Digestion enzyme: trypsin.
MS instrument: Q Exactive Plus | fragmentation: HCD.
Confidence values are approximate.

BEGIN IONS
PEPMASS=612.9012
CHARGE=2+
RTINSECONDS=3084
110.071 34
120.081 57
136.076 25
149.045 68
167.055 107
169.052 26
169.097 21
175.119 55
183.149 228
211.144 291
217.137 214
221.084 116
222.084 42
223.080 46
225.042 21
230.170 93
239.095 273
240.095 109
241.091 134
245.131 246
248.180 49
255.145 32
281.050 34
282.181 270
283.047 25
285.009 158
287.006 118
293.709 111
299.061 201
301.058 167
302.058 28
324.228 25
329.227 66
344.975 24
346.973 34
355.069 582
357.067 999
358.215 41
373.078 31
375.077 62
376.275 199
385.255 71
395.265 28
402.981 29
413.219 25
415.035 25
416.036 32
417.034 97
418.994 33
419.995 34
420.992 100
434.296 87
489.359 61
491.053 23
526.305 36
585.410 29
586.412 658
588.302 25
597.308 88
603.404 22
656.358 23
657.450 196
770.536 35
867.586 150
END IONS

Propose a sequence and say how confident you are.
MLLPLAPIK[TMT6plex]
Assignment confidence: almost certain

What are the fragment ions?
- 376.275: y1
- 489.359: y2
- 586.412: y3
- 657.450: y4
- 329.227: y4^2
- 770.536: y5
- 867.586: y6
- 434.296: y6^2
- 245.131: b2
- 358.215: b3
- 217.137: a2
- 282.181: PLA internal
- 324.228: LLP internal
- 395.265: LPLA internal
- 230.170: whole tag

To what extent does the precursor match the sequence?
Using the theoretical m/z of 612.9012, one obtains an error of 0.0 ppm.

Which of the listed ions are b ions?
b2 and b3.